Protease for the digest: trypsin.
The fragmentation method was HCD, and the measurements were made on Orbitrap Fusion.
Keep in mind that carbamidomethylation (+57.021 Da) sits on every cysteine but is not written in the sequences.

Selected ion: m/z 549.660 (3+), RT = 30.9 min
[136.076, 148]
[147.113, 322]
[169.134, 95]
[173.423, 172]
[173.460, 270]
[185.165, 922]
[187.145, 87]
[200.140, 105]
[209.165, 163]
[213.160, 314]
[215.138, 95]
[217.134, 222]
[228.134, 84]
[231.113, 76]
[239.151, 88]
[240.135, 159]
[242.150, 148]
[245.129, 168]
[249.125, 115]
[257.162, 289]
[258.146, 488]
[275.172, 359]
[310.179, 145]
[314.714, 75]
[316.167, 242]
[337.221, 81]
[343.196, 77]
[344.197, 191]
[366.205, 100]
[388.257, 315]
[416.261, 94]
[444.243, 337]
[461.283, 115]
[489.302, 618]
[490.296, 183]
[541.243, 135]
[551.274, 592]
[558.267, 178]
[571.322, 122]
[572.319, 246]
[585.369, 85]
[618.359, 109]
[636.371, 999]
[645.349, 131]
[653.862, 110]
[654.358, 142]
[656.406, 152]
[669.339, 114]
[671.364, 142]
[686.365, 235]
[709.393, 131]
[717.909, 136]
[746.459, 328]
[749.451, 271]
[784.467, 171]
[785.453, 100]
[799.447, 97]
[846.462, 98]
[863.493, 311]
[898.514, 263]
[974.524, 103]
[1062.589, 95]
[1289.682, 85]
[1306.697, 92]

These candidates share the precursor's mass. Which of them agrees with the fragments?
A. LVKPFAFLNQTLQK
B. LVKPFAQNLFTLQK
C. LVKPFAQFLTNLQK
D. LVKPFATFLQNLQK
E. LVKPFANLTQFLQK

B, that is, LVKPFAQNLFTLQK.

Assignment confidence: very high
Fragment matches: 147.113 is y1, 185.165 is a2, 187.145 is internal TL-CO, 200.140 is internal NL-CO, 213.160 is b2, 215.138 is internal TL, 217.134 is internal PF-CO, 228.134 is internal NL, 231.113 is internal FT-H2O, 242.150 is internal LQ, 245.129 is internal PF, 249.125 is internal FT, 257.162 is y2-H2O, 258.146 is y2-NH3, 275.172 is y2, 310.179 is y5-NH3^2, 316.167 is internal PFA, 343.196 is internal TLQ, 388.257 is y3, 489.302 is y4, 558.267 is internal PFAQN, 571.322 is b10-NH3^2, 585.369 is b5, 618.359 is y5-H2O, 636.371 is y5, 645.349 is y11-NH3^2, 653.862 is y11^2, 654.358 is y11^2 13C, 656.406 is b6, 709.393 is y12-NH3^2, 717.909 is y12^2, 749.451 is y6, 784.467 is b7, 846.462 is y7-NH3, 863.493 is y7, 898.514 is b8, 974.524 is y8-NH3, 1062.589 is y9, 1289.682 is y11-NH3, 1306.697 is y11